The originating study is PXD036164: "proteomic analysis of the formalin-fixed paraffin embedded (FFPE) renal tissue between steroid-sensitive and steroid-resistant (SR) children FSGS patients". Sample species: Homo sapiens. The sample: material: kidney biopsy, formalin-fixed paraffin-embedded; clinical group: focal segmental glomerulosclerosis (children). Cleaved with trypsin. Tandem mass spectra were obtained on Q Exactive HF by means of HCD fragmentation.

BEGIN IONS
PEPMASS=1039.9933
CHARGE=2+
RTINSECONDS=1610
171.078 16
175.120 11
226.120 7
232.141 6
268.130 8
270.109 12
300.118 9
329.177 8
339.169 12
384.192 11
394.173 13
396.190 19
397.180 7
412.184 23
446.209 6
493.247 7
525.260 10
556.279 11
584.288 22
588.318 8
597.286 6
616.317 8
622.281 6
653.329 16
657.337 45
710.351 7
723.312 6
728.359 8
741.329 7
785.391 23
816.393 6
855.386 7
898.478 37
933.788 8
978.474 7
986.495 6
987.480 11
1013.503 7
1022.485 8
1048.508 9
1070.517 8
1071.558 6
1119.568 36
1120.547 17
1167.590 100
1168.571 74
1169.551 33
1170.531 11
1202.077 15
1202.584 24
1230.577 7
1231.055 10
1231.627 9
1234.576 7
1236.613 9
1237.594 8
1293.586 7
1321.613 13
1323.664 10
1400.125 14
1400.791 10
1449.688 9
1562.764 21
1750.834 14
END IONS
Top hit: [+57.0215]-EGMAALQSDPWQQELYR (35%); else something else (65%)
Fragment matches: 175.120: y1; 741.329: b7-NH3; 1022.485: y7; 1119.568: y8; 1234.576: y9; 1321.613: y10; 1449.688: y11; 1562.764: y12